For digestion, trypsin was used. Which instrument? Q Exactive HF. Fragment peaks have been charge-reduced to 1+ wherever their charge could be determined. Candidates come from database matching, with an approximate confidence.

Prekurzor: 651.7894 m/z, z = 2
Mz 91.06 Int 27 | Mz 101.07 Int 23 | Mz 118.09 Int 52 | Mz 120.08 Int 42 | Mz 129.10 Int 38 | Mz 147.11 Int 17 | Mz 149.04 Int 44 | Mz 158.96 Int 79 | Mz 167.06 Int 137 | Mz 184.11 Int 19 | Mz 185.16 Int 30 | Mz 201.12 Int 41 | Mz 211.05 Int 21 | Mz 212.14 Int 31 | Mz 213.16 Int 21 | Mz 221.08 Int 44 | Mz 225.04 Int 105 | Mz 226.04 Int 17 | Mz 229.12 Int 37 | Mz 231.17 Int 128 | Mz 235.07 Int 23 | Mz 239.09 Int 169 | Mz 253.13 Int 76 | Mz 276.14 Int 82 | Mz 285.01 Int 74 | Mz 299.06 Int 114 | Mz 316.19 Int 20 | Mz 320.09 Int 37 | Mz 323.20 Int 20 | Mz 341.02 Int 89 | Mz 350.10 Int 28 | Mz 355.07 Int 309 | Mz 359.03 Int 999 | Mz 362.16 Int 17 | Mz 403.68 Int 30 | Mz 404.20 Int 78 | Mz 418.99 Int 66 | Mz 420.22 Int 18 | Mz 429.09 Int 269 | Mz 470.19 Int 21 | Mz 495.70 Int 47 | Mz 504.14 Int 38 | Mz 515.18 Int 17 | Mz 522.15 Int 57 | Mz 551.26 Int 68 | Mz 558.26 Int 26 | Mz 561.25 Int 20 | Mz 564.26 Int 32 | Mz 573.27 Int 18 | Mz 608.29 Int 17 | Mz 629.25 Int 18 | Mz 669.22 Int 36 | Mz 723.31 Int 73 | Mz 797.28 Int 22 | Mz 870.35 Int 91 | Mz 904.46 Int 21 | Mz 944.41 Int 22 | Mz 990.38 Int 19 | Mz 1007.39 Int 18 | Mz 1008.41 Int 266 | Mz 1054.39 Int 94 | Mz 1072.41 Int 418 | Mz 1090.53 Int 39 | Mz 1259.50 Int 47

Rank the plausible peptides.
{"M[Oxidation]KQFGDM[Oxidation]SDLV": "99%"}

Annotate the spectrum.
Q immonium 101.07; y(1) 118.09; F immonium 120.08; b(2)-CH4SO 212.14; y(2)-H2O 213.16; y(2) 231.17; b(2) 276.14; internal GDM[Oxidation] 320.09; internal DM[Oxidation]S 350.10; b(6)²⁺ 362.16; b(3) 404.20; b(8)-H2O²⁺ 470.19; b(4) 551.26; b(5) 608.29; b(6) 723.31; b(7) 870.35; b(9)-CH4SO 1008.41; b(9)-H2O 1054.39; b(9) 1072.41

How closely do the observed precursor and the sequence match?
The deviation from the calculated m/z of 651.7889 is +0.8 ppm.